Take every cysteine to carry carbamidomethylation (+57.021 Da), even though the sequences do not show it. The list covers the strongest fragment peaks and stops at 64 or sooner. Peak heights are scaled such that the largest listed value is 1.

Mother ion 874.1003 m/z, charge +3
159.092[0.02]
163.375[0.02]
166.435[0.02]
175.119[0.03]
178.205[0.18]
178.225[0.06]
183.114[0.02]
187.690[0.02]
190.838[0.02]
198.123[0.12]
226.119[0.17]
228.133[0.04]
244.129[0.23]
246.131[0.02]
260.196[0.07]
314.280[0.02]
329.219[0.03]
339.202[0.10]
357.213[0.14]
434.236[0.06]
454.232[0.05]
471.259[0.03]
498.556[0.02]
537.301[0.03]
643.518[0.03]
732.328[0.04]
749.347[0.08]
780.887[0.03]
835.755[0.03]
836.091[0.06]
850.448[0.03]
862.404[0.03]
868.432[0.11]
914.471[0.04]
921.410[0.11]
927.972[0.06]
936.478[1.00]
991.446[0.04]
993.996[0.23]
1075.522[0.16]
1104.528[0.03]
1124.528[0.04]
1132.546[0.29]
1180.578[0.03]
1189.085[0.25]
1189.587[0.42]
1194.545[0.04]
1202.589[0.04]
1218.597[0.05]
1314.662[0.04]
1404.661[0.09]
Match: N[Deamidated]KLNYDPTIRPICLPCTEGTTR 98%
PTMs: deamidation on N1
Monoisotopic mass: 2619.2785 Da
Error: +0.2 ppm
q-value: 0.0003
Residues whose order the peaks leave open: P7-I9, P11-L14, P15-E18, G19-T21
Assigned peaks:
159.092[0.02] <?>
163.375[0.02] <?>
166.435[0.02] <?>
175.119[0.03] <y1>
178.205[0.18] <?>
178.225[0.06] <?>
183.114[0.02] <?>
187.690[0.02] <?>
190.838[0.02] <?>
198.123[0.12] <?>
226.119[0.17] <b2-H2O>
228.133[0.04] <int(LN)>
244.129[0.23] <b2>
246.131[0.02] <?>
260.196[0.07] <?>
314.280[0.02] <?>
329.219[0.03] <a3>
339.202[0.10] <b3-H2O>
357.213[0.14] <b3>
434.236[0.06] <y4>
454.232[0.05] <b4-NH3>
471.259[0.03] <b4>
498.556[0.02] <?>
537.301[0.03] <?>
643.518[0.03] <?>
732.328[0.04] <?>
749.347[0.08] <b6>
780.887[0.03] <y13²⁺>
835.755[0.03] <y21³⁺>
836.091[0.06] <y21³⁺ M+1>
850.448[0.03] <b14²⁺>
862.404[0.03] <?>
868.432[0.11] <precursor-NH3³⁺>
914.471[0.04] <?>
921.410[0.11] <y8>
927.972[0.06] <y16-NH3²⁺>
936.478[1.00] <y16²⁺>
991.446[0.04] <?>
993.996[0.23] <y17²⁺>
1075.522[0.16] <y18²⁺>
1104.528[0.03] <?>
1124.528[0.04] <?>
1132.546[0.29] <y19²⁺>
1180.578[0.03] <y20-NH3²⁺>
1189.085[0.25] <y20²⁺>
1189.587[0.42] <y20²⁺ M+1>
1194.545[0.04] <?>
1202.589[0.04] <?>
1218.597[0.05] <?>
1314.662[0.04] <?>
1404.661[0.09] <y12>

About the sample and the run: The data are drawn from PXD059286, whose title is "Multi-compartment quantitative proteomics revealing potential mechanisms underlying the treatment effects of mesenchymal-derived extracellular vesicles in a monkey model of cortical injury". Biological source: Macaca mulatta. Sample details: material: depleted plasma; health: cortical injury of primary motor cortex; time: 14 days after injury (before second infusion). The proteins underwent trypsin digestion. Run on Orbitrap Fusion Lumos, fragmented with HCD.